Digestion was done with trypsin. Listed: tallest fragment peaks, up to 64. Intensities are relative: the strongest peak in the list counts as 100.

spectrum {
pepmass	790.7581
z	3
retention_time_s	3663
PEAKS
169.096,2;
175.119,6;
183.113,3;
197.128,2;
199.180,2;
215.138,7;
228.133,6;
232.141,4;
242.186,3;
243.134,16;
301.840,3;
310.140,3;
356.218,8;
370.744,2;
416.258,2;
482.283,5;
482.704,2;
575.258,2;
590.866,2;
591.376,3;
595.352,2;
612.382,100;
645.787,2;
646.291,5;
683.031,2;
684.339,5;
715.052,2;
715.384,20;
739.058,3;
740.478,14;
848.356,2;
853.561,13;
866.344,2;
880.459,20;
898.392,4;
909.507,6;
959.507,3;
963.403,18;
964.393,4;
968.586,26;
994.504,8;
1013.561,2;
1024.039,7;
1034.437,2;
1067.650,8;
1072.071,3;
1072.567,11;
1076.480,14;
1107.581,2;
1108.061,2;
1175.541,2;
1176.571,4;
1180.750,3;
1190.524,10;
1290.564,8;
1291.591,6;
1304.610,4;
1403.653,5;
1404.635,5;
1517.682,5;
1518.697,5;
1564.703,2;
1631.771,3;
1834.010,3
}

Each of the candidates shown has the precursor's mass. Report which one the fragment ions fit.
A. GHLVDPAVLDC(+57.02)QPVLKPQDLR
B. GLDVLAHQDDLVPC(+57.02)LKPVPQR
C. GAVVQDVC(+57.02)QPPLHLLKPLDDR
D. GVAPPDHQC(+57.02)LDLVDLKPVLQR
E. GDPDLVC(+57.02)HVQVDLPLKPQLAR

D, namely GVAPPDHQC(+57.02)LDLVDLKPVLQR.

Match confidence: 99%
Explained peaks: 612.382 is y(5) | 968.586 is y(8) | 740.478 is y(6) | 853.561 is y(7) | 1190.524 is b(11) | 1067.650 is y(9) | 228.133 is b(3) | 175.119 is y(1) | 1518.697 is b(14) isotope | 1517.682 is b(14) | 1834.010 is y(15) | 242.186 is LK internal | 1072.071 is y(18)^2+ | 1180.750 is y(10) | 310.140 is PPD internal | 715.052 is y(18)^3+ | 370.744 is y(6)^2+ | 1107.581 is y(19)^2+ | 197.128 is PV internal | 169.096 is AP internal | 595.352 is y(5)-NH3 | 575.258 is PPDHQ internal | 590.866 is y(10)^2+ | 416.258 is y(3)